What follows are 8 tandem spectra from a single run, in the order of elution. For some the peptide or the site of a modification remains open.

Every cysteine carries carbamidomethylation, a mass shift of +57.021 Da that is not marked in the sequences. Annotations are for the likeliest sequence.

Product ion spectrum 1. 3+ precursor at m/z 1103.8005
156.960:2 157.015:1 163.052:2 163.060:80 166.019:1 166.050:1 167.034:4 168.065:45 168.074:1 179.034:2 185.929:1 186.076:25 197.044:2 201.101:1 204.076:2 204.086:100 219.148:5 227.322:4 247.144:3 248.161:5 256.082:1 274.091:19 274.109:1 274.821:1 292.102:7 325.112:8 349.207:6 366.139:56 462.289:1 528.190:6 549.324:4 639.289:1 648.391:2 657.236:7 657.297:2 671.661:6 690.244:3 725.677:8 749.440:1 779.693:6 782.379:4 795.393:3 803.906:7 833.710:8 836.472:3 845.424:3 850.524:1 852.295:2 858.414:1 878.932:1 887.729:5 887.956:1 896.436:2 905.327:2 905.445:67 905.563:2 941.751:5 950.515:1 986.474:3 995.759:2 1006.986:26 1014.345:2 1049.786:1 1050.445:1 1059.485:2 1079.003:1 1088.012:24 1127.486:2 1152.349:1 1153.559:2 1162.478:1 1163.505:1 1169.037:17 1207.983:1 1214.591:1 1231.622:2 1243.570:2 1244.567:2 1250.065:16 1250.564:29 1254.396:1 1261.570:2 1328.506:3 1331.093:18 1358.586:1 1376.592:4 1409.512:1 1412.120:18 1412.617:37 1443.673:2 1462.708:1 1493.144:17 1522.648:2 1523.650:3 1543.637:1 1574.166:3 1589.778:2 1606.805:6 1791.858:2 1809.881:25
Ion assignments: 248.161: y2 +TK, 349.207: y3 +T, 462.289: y4 +L, 549.324: y5 +S, 648.391: y6 +V, 749.440: y7 +T, 836.472: y8 +S, 950.515: y9 +N, 1231.622: y12 +GSH, 247.144: b2 +FV, 657.297: b6, 1214.591: y12-NH3, 639.289: b6-H2O, 1443.673: b14-NH3, 219.148: a2, 168.065: oxonium HexNAc-2H2O, 186.076: oxonium HexNAc-H2O, 204.086: oxonium HexNAc, 366.139: oxonium HexHexNAc, 528.190: oxonium Hex2HexNAc, 671.661: Y2+++, 725.677: Y3+++, 779.693: Y4+++, 803.906: Y0++, 833.710: Y5+++, 905.445: Y1++, 1006.986: Y2++, 1088.012: Y3++, 1169.037: Y4++, 1250.065: Y5++, 1606.805: Y0, 1809.881: Y1, 1250.564: Y5++ isotope
Peptide call: FVEGSHNSTVSLTTK, glycosylated (about 1703 Da of glycan, composition uncertain)
Estimated probability: 90%
Other candidates: none

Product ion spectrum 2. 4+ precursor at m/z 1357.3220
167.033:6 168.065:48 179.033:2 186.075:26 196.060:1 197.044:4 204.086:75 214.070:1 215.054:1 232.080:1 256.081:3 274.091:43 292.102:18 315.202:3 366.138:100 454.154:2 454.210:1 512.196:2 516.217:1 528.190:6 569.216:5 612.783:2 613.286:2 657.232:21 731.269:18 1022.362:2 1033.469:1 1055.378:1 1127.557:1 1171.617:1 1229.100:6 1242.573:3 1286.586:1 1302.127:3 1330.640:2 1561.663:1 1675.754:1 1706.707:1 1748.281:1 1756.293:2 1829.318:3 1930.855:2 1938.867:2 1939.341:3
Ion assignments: none made
Peptide call: unknown

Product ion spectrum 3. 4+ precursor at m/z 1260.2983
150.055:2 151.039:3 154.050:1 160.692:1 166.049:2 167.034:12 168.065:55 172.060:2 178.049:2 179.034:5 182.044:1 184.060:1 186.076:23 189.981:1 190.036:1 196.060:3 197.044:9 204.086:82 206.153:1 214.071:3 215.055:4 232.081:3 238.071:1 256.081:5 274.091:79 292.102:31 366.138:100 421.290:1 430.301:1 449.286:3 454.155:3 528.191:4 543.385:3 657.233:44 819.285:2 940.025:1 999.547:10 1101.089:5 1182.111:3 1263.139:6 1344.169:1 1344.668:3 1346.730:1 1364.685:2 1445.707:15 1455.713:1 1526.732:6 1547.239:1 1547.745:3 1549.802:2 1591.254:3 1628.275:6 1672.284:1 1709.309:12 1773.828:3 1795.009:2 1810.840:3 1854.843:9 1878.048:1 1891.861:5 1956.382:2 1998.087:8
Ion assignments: 430.301: y4, 543.385: y5 +I, 1346.730: y12, 449.286: b4, 421.290: a4, 168.065: oxonium HexNAc-2H2O, 186.076: oxonium HexNAc-H2O, 204.086: oxonium HexNAc, 274.091: oxonium NeuAc-H2O, 292.102: oxonium NeuAc, 366.138: oxonium HexHexNAc, 528.191: oxonium Hex2HexNAc, 657.233: oxonium HexHexNAcNeuAc, 999.547: Y1++, 1101.089: Y2++, 1182.111: Y3++, 1263.139: Y4++, 1344.169: Y5++, 1795.009: Y0, 1998.087: Y1, 1344.668: Y5++ isotope
Peptide call: VVLHPNYSQVDIGLIK plus an N-glycan near 3243 Da; its composition is open
Estimated probability: 90%
Other candidates: none

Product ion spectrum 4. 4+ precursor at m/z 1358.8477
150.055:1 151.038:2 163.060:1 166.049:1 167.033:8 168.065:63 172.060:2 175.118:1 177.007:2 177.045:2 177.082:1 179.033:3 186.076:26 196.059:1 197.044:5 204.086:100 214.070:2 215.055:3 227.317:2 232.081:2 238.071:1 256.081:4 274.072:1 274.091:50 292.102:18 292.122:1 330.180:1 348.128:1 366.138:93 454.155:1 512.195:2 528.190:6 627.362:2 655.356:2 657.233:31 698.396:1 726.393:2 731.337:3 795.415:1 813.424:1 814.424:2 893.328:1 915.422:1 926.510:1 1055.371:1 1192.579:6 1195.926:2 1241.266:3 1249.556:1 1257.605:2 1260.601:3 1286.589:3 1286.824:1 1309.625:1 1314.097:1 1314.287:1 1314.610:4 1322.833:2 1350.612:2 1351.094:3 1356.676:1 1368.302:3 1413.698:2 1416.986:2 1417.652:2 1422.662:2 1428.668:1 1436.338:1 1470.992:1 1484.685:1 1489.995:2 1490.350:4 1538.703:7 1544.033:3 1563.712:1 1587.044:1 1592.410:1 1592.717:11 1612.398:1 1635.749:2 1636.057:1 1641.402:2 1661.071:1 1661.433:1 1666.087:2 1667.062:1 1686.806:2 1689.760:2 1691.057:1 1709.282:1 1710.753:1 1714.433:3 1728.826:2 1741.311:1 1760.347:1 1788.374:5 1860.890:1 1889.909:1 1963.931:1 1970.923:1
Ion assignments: 731.337: y6, 915.422: y8 +PS, 1257.605: y10 +WR, 1356.676: y11 +V, 1413.698: y12 +G, 814.424: y14++ +TI, 655.356: b6, 726.393: b7 +A, 813.424: b8 +S, 926.510: b9 +I, 330.180: b3-H2O, 795.415: b8-H2O, 627.362: a6, 698.396: a7, 168.065: oxonium HexNAc-2H2O, 186.076: oxonium HexNAc-H2O, 204.086: oxonium HexNAc, 274.091: oxonium NeuAc-H2O, 292.102: oxonium NeuAc, 366.138: oxonium HexHexNAc, 512.195: oxonium HexHexNAcFuc, 528.190: oxonium Hex2HexNAc, 657.233: oxonium HexHexNAcNeuAc, 1192.579: Y1+++, 1241.266: Y1+Fuc+++, 1314.287: Y3+++, 1368.302: Y4+++, 1686.806: Y0++, 1788.374: Y1++, 1889.909: Y2++, 1970.923: Y3++, 1314.610: Y3+++ isotope
Peptide call: FSLLGHASISCTVEN(+2059.73)ETIGVWRPSPPTCEK
Estimated probability: 90%
Other candidates: none
Formula: C226H359N45O104S2
Precursor mass error: -0.2 ppm
Intensity explained: 76%
Backbone bonds with an ion: 10 of 29
Stretches of unproven order: F1-H6, S10-E16, T17-I18, W21-R22, P23-S24, P25-K30

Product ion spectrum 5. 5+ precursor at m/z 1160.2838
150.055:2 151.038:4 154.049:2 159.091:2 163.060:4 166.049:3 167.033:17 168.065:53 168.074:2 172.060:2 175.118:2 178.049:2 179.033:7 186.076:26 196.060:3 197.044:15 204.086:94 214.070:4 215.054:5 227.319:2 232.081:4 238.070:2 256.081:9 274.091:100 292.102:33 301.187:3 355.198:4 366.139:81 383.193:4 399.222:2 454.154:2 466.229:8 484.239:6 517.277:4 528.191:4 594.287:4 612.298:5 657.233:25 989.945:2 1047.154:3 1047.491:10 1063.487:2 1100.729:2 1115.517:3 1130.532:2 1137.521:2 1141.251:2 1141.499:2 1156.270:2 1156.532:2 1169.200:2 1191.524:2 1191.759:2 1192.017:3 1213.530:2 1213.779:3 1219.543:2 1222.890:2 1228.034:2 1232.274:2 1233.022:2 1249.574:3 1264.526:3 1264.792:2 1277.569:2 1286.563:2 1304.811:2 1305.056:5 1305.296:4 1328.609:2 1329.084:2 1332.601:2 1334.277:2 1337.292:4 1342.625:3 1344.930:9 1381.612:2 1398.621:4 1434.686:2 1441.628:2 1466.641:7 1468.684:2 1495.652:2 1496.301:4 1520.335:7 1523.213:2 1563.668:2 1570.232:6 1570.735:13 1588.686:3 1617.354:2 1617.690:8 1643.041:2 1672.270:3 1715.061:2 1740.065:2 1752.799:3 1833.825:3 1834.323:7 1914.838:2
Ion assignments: none made
Peptide call: unidentified

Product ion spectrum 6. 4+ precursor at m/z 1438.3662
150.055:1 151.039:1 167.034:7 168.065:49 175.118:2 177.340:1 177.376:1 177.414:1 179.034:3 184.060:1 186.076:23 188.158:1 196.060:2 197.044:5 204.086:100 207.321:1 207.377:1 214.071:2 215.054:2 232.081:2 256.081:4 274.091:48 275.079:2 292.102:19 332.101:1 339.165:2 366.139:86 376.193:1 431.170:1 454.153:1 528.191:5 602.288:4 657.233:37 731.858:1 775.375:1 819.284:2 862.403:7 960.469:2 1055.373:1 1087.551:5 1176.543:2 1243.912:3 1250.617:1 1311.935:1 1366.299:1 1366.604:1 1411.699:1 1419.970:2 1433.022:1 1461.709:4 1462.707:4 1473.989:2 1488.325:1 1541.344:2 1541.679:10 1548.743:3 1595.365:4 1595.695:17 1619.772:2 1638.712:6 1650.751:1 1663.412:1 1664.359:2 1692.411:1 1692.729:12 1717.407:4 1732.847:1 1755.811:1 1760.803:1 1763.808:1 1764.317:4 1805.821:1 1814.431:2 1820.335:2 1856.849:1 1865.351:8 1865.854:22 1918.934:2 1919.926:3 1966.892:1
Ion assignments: 175.118: y1 +R, 376.193: y3 +NS, 602.288: y5 +PE, 862.403: y7 +PY, 1087.551: y9 +PK, 1250.617: y10 +Y, 1461.709: y12 +PN, 1548.743: y13 +S, 1619.772: y14 +A, 1732.847: y15 +I, 1918.934: y17 +GE, 1411.699: y26++, 275.079: b2 +NC, 332.101: b3 +G, 431.170: b4 +V, 168.065: oxonium HexNAc-2H2O, 186.076: oxonium HexNAc-H2O, 204.086: oxonium HexNAc, 366.139: oxonium HexHexNAc, 528.191: oxonium Hex2HexNAc, 1243.912: Y1+++, 1763.808: Y0++, 1865.351: Y1++, 1966.892: Y2++, 1462.707: y12 isotope, 1764.317: Y0++ isotope, 1865.854: Y1++ isotope, 1919.926: y17 isotope
Peptide call: NCGVNCSGDVFTALIGEIASPNYPKPYPENSR, glycosylated (about 2223 Da of glycan, composition uncertain), taking the precursor as the M+1 isotope peak
Estimated probability: 90%
Other candidates: none

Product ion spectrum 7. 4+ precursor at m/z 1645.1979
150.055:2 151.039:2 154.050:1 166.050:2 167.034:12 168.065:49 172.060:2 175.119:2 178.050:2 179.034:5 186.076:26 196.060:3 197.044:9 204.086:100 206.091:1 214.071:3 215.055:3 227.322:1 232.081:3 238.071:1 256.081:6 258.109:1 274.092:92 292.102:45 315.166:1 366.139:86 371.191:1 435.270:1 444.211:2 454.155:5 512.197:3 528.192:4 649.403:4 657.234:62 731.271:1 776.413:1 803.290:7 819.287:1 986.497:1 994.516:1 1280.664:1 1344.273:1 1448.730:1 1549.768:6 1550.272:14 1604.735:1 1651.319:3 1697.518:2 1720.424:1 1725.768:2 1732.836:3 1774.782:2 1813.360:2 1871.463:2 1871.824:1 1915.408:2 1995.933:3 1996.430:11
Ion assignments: 175.119: y1 +R, 435.270: y3 +FL, 649.403: y5 +TI, 994.516: y8 +TED, 315.166: b3 +SVQ, 444.211: b4 +E, 986.497: b9-H2O, 168.065: oxonium HexNAc-2H2O, 186.076: oxonium HexNAc-H2O, 204.086: oxonium HexNAc, 274.092: oxonium NeuAc-H2O, 292.102: oxonium NeuAc, 366.139: oxonium HexHexNAc, 512.197: oxonium HexHexNAcFuc, 528.192: oxonium Hex2HexNAc, 657.234: oxonium HexHexNAcNeuAc, 1549.768: Y1++, 1651.319: Y2++, 1813.360: Y4++, 258.109: int(QE), 371.191: int(QEI), 1550.272: Y1++ isotope
Peptide call: SVQEIQATFFYFTPNKTEDTIFLR with an N-glycan of about 3680 Da, composition not settled, taking the precursor as the M+2 isotope peak
Estimated probability: 90%
Other candidates: none

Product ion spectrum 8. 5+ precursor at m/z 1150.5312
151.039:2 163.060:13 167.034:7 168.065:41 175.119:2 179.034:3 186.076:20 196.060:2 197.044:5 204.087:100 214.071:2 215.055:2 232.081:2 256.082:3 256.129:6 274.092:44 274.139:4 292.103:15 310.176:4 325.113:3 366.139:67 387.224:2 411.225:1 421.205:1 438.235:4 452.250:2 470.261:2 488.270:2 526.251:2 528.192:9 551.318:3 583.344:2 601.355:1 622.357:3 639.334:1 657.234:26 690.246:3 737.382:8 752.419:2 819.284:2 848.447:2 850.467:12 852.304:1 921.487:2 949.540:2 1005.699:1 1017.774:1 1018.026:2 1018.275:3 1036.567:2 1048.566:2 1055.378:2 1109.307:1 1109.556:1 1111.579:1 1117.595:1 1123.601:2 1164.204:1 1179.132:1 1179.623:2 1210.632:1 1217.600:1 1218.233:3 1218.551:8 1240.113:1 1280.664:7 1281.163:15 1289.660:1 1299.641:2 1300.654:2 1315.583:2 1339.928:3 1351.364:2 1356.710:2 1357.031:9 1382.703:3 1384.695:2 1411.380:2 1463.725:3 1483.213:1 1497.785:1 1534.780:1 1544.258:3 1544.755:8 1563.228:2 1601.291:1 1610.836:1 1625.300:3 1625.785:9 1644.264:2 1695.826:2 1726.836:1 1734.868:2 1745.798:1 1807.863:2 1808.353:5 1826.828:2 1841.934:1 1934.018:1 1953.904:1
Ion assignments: none made
Peptide call: unknown

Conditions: Recorded for this sample: material: plasma. The protein sample was treated with trypsin for digestion. Fragmented by HCD.